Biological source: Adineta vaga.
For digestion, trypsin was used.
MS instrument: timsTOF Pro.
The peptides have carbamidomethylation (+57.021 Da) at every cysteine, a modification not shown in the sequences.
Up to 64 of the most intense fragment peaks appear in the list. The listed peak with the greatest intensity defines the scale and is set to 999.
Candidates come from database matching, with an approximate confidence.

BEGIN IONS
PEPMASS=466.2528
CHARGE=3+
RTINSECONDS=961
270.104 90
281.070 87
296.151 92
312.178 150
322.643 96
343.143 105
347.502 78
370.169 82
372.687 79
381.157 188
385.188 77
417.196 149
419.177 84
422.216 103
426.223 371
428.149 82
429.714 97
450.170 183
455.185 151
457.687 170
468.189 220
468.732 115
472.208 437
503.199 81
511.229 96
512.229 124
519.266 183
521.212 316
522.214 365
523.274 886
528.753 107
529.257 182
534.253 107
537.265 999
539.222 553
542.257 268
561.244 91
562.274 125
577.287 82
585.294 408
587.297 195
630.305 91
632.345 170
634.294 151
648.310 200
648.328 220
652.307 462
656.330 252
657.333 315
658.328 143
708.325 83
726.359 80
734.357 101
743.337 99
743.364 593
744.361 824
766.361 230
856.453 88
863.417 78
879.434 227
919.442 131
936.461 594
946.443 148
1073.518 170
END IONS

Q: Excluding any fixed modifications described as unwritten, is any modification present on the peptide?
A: None to report.

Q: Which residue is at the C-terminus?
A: That is arginine (R).

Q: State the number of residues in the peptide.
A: Residues: 12.

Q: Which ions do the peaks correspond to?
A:
* 312.178 = y2
* 426.223 = y3
* 523.274 = y4
* 652.307 = y5
* 766.361 = y6
* 879.434 = y7
* 936.461 = y8
* 468.732 = y8(2+)
* 1073.518 = y9
* 537.265 = y9(2+)
* 634.294 = y5-18
* 919.442 = y8-17
* 528.753 = y9-17(2+)
* 577.287 = y10-17(2+)
* 856.453 = b8-18
* 422.216 = internal HGLN
* 455.185 = internal NEPN
* 519.266 = internal PHGLN
* 648.310 = internal PHGLNE

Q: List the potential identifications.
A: ILPHGLNEPNHR
Conf.: confident, 99%

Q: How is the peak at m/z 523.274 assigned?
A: The m/z 523.274 peak is y4, meaning the last 4 residues (PNHR), charge 1+.

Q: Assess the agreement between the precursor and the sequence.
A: That is an error of -0.4 ppm, since the calculated m/z is 466.2530.